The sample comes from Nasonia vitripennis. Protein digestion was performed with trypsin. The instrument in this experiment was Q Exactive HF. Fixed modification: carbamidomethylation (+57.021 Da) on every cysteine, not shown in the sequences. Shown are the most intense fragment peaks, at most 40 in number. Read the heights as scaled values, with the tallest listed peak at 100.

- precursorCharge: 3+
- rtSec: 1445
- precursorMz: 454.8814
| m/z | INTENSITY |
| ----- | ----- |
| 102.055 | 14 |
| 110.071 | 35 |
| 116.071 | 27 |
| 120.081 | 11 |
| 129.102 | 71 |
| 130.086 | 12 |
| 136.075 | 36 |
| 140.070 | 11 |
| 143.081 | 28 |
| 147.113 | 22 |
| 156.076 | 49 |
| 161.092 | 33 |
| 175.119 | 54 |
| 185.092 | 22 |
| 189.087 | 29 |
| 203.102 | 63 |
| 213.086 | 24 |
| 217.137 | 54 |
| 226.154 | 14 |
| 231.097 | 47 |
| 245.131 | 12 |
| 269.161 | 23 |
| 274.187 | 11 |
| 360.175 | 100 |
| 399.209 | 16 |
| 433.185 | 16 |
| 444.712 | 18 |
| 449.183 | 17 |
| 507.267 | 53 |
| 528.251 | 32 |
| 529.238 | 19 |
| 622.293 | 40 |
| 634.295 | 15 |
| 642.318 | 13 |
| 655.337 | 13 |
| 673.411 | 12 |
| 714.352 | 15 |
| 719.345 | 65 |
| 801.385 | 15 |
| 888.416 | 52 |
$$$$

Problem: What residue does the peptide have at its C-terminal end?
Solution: That is arginine (R).

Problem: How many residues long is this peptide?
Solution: Its length is 12 residues.

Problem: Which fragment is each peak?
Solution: 102.06 is immonium E; 110.07 is immonium H; 175.12 is y1; 203.10 is a2; 213.09 is b2-H2O; 231.10 is b2; 399.21 is y3; 444.71 is y8 2+; 528.25 is y4; 622.29 is y11-H2O 2+; 714.35 is y6; 801.39 is y7; 888.42 is y8

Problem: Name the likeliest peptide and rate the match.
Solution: TEMISSSVESHR [almost certain, 99%]

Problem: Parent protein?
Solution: Ig-like domain-containing protein (A0A7M7QQW0), residues 3430 to 3441 (shared; other genes: 7).